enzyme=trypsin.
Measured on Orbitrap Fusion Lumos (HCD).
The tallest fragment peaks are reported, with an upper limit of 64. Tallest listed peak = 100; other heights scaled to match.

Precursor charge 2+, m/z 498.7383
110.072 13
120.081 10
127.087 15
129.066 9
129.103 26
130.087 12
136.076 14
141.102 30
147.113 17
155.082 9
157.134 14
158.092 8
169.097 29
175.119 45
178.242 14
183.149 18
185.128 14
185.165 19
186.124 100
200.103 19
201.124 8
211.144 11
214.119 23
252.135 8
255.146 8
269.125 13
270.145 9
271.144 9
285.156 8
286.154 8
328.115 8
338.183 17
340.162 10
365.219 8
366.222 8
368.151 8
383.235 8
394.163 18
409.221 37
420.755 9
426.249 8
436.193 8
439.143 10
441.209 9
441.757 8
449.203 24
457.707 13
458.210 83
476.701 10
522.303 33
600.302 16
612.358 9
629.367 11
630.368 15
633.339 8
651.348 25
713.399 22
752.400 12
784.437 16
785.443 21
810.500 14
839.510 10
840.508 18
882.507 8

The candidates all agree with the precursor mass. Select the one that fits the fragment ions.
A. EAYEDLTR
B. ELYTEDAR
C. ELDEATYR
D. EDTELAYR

Which one? D, EDTELAYR. The b and y ions that match come to 1 for A, 1 for B, 2 for C and 6 for D.

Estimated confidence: 99%
Peaks accounted for:
175.119,y1
338.183,y2
409.221,y3
522.303,y4
651.348,y5
752.400,y6
158.092,y1-17
633.339,y5-18
328.115,b3-18
136.076,imm(Y)